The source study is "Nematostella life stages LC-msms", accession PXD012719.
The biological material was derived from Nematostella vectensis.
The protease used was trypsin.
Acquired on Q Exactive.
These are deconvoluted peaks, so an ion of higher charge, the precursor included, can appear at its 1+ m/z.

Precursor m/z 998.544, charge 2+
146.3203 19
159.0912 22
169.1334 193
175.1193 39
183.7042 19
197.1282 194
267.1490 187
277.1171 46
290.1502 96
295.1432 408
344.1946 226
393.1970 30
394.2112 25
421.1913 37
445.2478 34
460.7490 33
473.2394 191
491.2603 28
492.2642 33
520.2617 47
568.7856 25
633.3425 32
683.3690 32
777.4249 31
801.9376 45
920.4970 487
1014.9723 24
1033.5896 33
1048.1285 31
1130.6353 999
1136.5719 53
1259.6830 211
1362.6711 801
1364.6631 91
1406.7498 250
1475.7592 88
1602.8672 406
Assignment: FFVPVFEPLPPQYFIR
Conf.: secure
Close rivals: none in contention
Calculated mass: 1995.0658 Da
Explained intensity: 72%
Backbone bonds with an ion: 9 of 15
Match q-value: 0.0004
Protein: U5 small nuclear ribonucleoprotein 200 kDa helicase (NEMVEDRAFT_v1g158557, A7RH22)
Protein's organism: Nematostella vectensis
Fragment assignments:
| m/z | ion |
|---|---|
| 169.1334 | internal VP-CO |
| 175.1193 | y_1 |
| 197.1282 | internal VP |
| 267.1490 | a_2 |
| 277.1171 | internal FE |
| 295.1432 | b_2 |
| 344.1946 | internal FVP |
| 394.2112 | b_3 |
| 473.2394 | internal PVFE |
| 491.2603 | b_4 |
| 801.9376 | y_13^2 |
| 920.4970 | y_7 |
| 1033.5896 | y_8 |
| 1130.6353 | y_9 |
| 1259.6830 | y_10 |
| 1406.7498 | y_11 |
| 1602.8672 | y_13 |